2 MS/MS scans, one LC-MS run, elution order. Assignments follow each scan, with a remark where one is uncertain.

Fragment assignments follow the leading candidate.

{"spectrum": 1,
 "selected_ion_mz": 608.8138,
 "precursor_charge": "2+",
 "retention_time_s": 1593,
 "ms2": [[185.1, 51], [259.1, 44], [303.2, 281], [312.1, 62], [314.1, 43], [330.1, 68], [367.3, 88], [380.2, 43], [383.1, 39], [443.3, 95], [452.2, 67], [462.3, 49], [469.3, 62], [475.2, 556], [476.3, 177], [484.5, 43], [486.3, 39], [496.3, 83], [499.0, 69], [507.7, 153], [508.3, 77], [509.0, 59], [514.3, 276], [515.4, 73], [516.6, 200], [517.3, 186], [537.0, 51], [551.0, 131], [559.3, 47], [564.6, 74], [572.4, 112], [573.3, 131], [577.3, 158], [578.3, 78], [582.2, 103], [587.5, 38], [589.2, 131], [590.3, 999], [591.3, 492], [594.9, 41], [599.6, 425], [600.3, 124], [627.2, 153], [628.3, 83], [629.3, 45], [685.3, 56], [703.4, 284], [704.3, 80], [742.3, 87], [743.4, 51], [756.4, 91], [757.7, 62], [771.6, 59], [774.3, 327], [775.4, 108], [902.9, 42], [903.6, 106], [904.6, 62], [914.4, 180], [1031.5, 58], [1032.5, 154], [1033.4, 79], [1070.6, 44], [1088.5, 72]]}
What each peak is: 185.1 b2, 303.2 y2, 314.1 b3, 443.3 b4, 452.2 y8^2+, 475.2 y4, 476.3 y4 isotope, 486.3 a5, 496.3 b5-H2O, 514.3 b5, 515.4 b5 isotope, 572.4 y5-H2O, 573.3 y5-NH3 or y10^2+, 590.3 y5, 591.3 y5 isotope, 599.6 precursor-H2O^2+, 627.2 b6, 628.3 b6 isotope, 685.3 y6-H2O, 703.4 y6, 704.3 y6 isotope, 742.3 b7, 743.4 b7 isotope, 756.4 y7-H2O, 774.3 y7, 775.4 y7 isotope, 903.6 y8, 904.6 y8 isotope, 914.4 b9, 1032.5 y9, 1033.4 y9 isotope, 1070.6 b10
Call: ALEEALN(deam)GDRK
Estimated probability: 0.98
Next best: nothing close
Elemental formula: C50H85N15O20
Error: +2.9 ppm
Protein: Lon protease (lon, A0A7W7ZH16)

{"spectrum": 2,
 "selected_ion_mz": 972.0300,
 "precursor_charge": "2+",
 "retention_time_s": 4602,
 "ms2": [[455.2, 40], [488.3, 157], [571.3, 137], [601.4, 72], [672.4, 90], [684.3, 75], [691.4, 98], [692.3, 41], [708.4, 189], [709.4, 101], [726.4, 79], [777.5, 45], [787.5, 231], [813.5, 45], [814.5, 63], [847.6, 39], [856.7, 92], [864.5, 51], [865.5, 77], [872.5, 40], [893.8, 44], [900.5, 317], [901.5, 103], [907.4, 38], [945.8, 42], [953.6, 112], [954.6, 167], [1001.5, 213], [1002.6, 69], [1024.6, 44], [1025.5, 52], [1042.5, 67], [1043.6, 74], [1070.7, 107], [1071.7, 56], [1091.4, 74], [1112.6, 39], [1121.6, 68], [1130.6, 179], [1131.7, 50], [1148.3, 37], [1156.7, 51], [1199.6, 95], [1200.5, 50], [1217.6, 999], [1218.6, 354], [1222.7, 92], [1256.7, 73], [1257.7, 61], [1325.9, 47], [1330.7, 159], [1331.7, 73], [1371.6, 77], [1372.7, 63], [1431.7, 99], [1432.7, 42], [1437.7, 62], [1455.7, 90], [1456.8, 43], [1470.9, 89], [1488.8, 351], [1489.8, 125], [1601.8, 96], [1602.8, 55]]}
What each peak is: no ion series assigned
Call: no peptide assigned

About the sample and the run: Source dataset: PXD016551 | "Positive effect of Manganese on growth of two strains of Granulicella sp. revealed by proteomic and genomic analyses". The sample was obtained from Granulicella sp. Experimental condition: strain: 5B5; genome: CP046444; material: cells (cytosolic protein extract); time: day 4 of growth; medium: PSYL5 medium. Digestion was done with trypsin. These are CID spectra acquired on LTQ Orbitrap Velos. Fragment tolerance: 0.5 m/z.